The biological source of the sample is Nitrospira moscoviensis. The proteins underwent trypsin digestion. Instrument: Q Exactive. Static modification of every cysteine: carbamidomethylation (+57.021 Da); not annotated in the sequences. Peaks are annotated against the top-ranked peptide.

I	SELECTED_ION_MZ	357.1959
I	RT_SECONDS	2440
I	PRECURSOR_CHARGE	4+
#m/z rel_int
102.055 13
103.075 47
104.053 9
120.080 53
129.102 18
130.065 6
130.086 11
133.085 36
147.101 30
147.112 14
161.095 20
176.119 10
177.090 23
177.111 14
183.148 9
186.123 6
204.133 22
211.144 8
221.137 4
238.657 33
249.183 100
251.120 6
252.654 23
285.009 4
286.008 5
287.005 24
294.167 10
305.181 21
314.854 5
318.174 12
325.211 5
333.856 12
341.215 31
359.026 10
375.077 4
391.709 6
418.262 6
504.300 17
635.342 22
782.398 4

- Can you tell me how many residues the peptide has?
  12 residues.

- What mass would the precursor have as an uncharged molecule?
  Applying (m/z − 1.00728) × 4 yields 1424.754 Da.

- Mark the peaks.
  immonium E 102.055, immonium M 104.053, immonium F 120.080, y1-H2O 129.102, y1-NH3 130.086, y1 147.112, y2-H2O 186.123, y2 204.133, b4++ 252.654, b2 294.167, y3 305.181, b5++ 318.174, b6++ 391.709, y4 418.262, b4 504.300, b5 635.342

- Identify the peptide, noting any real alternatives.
  RHPIMFEPLTGK (99%)

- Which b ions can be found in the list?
  b2, b4, b5 and b6.

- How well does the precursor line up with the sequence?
  The calculated m/z equals 357.1972; accordingly, the error equals -3.7 ppm.

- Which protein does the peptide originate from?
  Plastocyanin-like domain-containing protein (NITMOv2_3660, A0A0K2GHG0), residues 661 to 672.

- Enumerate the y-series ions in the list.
  y1, y2, y3 and y4.